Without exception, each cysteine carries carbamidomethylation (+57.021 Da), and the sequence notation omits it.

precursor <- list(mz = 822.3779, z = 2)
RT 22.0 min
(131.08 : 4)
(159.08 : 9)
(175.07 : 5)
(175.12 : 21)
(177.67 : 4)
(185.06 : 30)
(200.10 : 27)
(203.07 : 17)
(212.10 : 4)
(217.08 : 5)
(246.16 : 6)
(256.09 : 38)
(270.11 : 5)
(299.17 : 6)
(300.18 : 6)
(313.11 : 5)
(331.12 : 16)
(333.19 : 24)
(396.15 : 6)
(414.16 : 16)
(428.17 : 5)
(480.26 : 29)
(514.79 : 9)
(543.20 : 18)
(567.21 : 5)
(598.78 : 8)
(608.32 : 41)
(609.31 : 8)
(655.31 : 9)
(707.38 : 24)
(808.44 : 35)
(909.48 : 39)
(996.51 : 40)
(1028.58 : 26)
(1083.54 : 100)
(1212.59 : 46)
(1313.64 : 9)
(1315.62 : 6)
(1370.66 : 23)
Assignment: DSAGTESSTTVQFSAR
Est. probability: 0.99
Also possible: nothing close
PTMs: none
Molecular formula: C66H106N20O29
Calculated mass: 1642.7435 Da
Mass error: -1.3 ppm
Matched intensity: 82%
Bond coverage: 14 of 15
Taxon: Myxococcus xanthus
Order not fixed by the main ion series: D1-S2
Assigned peaks:
(131.08 : 4) int. SA-CO
(159.08 : 9) int. SA
(175.07 : 5) a2+
(175.12 : 21) y1+
(177.67 : 4) ?
(185.06 : 30) b2-H2O+
(200.10 : 27) ?
(203.07 : 17) b2+
(212.10 : 4) ?
(217.08 : 5) int. ES
(246.16 : 6) y2+
(256.09 : 38) b3-H2O+
(270.11 : 5) ?
(299.17 : 6) ?
(300.18 : 6) ?
(313.11 : 5) b4-H2O+
(331.12 : 16) b4+
(333.19 : 24) y3+
(396.15 : 6) ?
(414.16 : 16) b5-H2O+
(428.17 : 5) ?
(480.26 : 29) y4+
(514.79 : 9) ?
(543.20 : 18) b6-H2O+
(567.21 : 5) ?
(598.78 : 8) ?
(608.32 : 41) y5+
(609.31 : 8) ?
(655.31 : 9) ?
(707.38 : 24) y6+
(808.44 : 35) y7+
(909.48 : 39) y8+
(996.51 : 40) y9+
(1028.58 : 26) ?
(1083.54 : 100) y10+
(1212.59 : 46) y11+
(1313.64 : 9) y12+
(1315.62 : 6) ?
(1370.66 : 23) y13+

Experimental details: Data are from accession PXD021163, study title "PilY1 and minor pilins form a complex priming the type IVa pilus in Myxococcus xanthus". The sample derives from Myxococcus xanthus DK 1622. Conditions of this sample: strain: DK1622 derivative. Protein digestion was performed with trypsin. These spectra were measured on Q Exactive.